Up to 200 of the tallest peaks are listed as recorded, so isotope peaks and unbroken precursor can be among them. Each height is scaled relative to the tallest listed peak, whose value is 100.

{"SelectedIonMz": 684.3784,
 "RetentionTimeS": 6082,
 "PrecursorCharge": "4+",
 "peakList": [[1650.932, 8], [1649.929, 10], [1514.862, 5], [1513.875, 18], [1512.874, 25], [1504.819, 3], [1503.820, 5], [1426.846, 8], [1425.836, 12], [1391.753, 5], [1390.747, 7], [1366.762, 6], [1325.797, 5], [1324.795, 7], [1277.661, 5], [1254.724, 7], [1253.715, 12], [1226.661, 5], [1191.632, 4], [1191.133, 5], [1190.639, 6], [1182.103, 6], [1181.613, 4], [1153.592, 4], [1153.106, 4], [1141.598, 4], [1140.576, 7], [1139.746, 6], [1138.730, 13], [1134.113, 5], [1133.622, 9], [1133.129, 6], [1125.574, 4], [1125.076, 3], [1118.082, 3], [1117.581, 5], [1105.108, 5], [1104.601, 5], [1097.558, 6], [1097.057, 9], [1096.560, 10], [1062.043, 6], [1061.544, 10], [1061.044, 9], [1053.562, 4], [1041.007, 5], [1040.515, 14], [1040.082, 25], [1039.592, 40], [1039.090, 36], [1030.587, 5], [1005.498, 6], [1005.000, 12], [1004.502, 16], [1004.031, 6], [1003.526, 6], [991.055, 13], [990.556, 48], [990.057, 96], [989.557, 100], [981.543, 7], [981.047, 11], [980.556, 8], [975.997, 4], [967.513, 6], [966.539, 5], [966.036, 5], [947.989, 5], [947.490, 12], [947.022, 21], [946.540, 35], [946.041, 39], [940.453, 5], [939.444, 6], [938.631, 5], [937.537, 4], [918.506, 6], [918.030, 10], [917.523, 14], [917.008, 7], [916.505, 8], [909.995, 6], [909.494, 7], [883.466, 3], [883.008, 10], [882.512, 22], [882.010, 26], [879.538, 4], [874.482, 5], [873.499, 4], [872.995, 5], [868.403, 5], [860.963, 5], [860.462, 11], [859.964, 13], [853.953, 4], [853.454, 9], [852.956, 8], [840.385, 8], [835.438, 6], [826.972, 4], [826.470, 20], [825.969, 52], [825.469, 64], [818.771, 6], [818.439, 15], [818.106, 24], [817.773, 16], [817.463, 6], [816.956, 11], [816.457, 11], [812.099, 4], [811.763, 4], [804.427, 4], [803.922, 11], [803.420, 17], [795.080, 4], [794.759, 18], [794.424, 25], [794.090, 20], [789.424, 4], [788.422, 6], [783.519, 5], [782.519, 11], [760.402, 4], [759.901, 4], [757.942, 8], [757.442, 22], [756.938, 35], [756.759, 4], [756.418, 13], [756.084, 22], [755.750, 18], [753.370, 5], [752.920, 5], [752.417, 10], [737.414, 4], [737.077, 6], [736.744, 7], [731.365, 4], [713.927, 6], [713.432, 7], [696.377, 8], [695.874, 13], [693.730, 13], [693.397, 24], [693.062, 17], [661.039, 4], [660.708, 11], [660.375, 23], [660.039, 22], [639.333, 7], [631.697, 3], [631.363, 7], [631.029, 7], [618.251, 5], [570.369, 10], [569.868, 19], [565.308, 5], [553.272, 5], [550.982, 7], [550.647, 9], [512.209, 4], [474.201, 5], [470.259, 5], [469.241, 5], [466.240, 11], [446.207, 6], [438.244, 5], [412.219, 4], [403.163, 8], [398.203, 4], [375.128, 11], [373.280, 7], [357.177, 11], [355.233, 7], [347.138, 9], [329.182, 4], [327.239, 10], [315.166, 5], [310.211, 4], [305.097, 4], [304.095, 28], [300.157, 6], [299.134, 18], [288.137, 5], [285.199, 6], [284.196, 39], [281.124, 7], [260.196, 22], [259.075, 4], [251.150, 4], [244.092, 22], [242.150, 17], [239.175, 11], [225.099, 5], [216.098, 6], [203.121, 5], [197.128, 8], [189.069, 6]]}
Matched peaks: int GM 189.069, int SGA 216.098, int HS 225.099, int LQ 242.150, int ADG 244.092, int IH 251.150, y2 260.196, b3 284.196, b3+i 285.199, int GMV 288.137, int LAD 300.157, int DGM 304.095, int DGM+i 305.097, int VSGA 315.166, a4 327.239, int SGAI 329.182, b4 355.233, int GLAD 357.177, y3 373.280, int DGMV 403.163, b5 470.259, y15(3+) 550.647, y15(3+)+i 550.982, y10(2+) 569.868, y10(2+)+i 570.369, y18(3+) 631.029, y18(3+)+i 631.363, y18(3+)+2i 631.697, y19(3+) 660.039, y19(3+)+i 660.375, y19(3+)+2i 660.708, y19(3+)+3i 661.039, y20(3+) 693.062, y20(3+)+i 693.397, y20(3+)+2i 693.730, y13(2+) 713.432, y21(3+) 736.744, y21(3+)+i 737.077, y21(3+)+2i 737.414, y22(3+) 755.750, y22(3+)+i 756.084, y22(3+)+2i 756.418, y22(3+)+3i 756.759, y14(2+) 756.938, y14(2+)+i 757.442, y14(2+)+2i 757.942, y7 782.519, y7+i 783.519, y23(3+) 794.090, y23(3+)+i 794.424, y23(3+)+2i 794.759, y15-H2O(2+) 816.457, y15-H2O(2+)+i 816.956, y15-H2O(2+)+2i 817.463, y24(3+) 817.773, y24(3+)+i 818.106, y24(3+)+2i 818.439, y24(3+)+3i 818.771, y15(2+) 825.469, y15(2+)+i 825.969, y15(2+)+2i 826.470, y15(2+)+3i 826.972, y26(3+) 874.482, y16(2+) 882.010, y16(2+)+i 882.512, y16(2+)+2i 883.008, y17(2+) 917.523, y17(2+)+i 918.030, y18-NH3(2+) 937.537, y18(2+) 946.041, y18(2+)+i 946.540, y19-H2O(2+) 980.556, y19-NH3(2+) 981.047, y19-NH3(2+)+i 981.543, y19(2+) 989.557, y19(2+)+i 990.057, y19(2+)+2i 990.556, y19(2+)+3i 991.055, y20-NH3(2+) 1030.587, y20(2+) 1039.090, y20(2+)+i 1039.592, b22(2+) 1061.044, b22(2+)+i 1061.544, b22(2+)+2i 1062.043, y21(2+) 1104.601, y21(2+)+i 1105.108, b23(2+) 1117.581, b23(2+)+i 1118.082, y22(2+) 1133.129, y22(2+)+i 1133.622, y10 1138.730, b24(2+) 1181.613, y23(2+) 1190.639, y23(2+)+i 1191.133, y23(2+)+2i 1191.632, y12 1324.795, y12+i 1325.797, y13 1425.836, y13+i 1426.846, y14 1512.874, y14+i 1513.875, y15 1649.929, y15+i 1650.932
Suggested sequence: LGLADGMVSGAIHSTADTVRPALQIIK - confident
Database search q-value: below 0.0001; Taxon: Streptococcus mutans; Residues the ladder does not order: G2-L3, A16-D17, T18-R20, P21-A22, I26-K27

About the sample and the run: Derived from Streptococcus mutans serotype C. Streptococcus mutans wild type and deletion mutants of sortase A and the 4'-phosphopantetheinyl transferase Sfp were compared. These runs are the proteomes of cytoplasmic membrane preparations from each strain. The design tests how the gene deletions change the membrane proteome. Sample details: material: cytoplasmic membrane; medium: Terleckyj defined medium; genotype: wild type. The proteins had been digested by trypsin. Analysis was carried out on Q Exactive HF.